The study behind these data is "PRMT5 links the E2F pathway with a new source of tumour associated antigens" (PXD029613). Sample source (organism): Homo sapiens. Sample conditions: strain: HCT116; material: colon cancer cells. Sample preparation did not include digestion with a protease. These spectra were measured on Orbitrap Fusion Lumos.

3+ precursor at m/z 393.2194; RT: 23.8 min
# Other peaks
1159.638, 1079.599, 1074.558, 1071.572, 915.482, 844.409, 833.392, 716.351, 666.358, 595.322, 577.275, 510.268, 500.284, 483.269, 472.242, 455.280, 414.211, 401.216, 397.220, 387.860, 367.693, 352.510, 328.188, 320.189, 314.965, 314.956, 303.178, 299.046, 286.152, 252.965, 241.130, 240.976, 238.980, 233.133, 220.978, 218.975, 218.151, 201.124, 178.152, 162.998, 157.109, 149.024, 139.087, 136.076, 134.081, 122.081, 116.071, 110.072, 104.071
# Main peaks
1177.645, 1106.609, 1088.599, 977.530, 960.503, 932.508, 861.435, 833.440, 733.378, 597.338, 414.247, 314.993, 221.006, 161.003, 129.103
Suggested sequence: REQYRQVKA, 0.99
Mods: none | Calculated monoisotopic mass: 1176.6364 Da | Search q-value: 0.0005 | Protein: C-Jun-amino-terminal kinase-interacting protein 4 (SPAG9, O60271) | Residues: 626-634 | Order taken from the database: R1-E2
Ions assigned:
- Y immonium, 136.076
- y2-NH3, 201.124
- y2, 218.151
- b2, 286.152
- b3, 414.211
- b7-NH3²⁺, 472.242
- b4, 577.275
- b5-NH3, 716.351
- b5, 733.378
- a6, 833.440
- b6-NH3, 844.409
- b6, 861.435
- a7, 932.508
- b7, 960.503
- b8-NH3, 1071.572
- b8, 1088.599
- p, 1177.645